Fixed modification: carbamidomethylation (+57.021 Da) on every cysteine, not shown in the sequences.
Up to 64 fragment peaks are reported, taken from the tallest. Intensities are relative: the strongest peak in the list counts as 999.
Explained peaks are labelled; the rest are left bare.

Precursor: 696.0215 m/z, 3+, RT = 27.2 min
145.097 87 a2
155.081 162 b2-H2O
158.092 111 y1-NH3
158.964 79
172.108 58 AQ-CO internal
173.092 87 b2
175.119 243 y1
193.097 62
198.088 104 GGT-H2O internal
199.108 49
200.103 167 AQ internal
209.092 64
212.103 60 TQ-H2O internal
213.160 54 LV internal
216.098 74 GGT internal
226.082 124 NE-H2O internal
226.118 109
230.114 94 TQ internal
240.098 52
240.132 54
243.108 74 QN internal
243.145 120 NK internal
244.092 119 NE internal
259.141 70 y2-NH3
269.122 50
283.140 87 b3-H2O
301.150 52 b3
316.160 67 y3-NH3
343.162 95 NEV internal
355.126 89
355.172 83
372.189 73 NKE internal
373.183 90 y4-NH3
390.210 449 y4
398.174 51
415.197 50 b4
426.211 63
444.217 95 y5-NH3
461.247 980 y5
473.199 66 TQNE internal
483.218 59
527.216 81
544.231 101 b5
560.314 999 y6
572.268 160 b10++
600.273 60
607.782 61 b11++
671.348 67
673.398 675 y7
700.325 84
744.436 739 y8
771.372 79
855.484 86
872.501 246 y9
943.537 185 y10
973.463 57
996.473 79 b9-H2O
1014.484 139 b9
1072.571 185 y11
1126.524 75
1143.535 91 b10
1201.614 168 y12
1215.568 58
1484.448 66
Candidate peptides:
  ATQNEVNKEEAQALVAGGTR 0.99
Calculated mass: 2085.0451 Da | Precursor error: -1.1 ppm | Backbone bonds with an ion: 14 of 19 | Cleavage: one end was not made by the enzyme | Residues whose order the peaks leave open: A1-T2, V6-K8, G17-T19

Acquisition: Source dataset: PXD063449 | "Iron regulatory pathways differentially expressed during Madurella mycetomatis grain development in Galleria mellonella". Taxon: Madurella mycetomatis. Recorded for this sample: strain: MM55; material: mycelia; treatment: iron limitation; time: 7 days; medium: iron-deplete yeast nitrogen base with glucose and glutamine, pH 6.5; extract: SDS lysate, FASP tryptic digest. Enzyme: trypsin. Spectra from Q Exactive, fragmentation method HCD.